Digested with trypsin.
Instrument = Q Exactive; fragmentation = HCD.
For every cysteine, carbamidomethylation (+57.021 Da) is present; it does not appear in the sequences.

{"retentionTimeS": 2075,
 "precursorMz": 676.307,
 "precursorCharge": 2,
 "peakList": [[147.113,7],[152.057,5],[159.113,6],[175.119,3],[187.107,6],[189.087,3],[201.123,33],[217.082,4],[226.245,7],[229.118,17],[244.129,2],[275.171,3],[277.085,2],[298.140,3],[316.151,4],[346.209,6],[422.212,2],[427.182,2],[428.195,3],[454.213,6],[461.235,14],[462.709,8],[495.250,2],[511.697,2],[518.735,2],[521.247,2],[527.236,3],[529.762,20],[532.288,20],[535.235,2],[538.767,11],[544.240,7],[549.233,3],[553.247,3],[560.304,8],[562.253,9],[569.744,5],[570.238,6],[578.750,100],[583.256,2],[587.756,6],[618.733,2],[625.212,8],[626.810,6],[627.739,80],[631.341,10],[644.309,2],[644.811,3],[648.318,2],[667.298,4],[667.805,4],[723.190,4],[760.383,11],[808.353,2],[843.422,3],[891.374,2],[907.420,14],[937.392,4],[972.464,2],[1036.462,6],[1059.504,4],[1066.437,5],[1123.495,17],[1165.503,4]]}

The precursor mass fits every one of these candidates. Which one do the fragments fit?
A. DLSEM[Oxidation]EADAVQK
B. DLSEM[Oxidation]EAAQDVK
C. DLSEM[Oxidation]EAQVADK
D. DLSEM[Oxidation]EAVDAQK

DLSEM[Oxidation]EAVDAQK, listed as D.

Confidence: secure
Identified fragments:
y1	147.113
a2	201.123
b2	229.118
y2	275.171
b3-H2O	298.140
b3	316.151
y3	346.209
y8-CH4SO(2+)	422.212
b4-H2O	427.182
y8(2+)	454.213
y4	461.235
y9(2+)	518.735
y10-H2O(2+)	553.247
y5	560.304
y10(2+)	562.253
y6	631.341
parent-CH4SO(2+)	644.309
parent-CH4SO(2+) isotope	644.811
parent-H2O(2+)	667.298
parent-H2O(2+) isotope	667.805
y7	760.383
y8-CH4SO	843.422
b8	891.374
y8	907.420
y9-CH4SO	972.464
y9	1036.462
y10	1123.495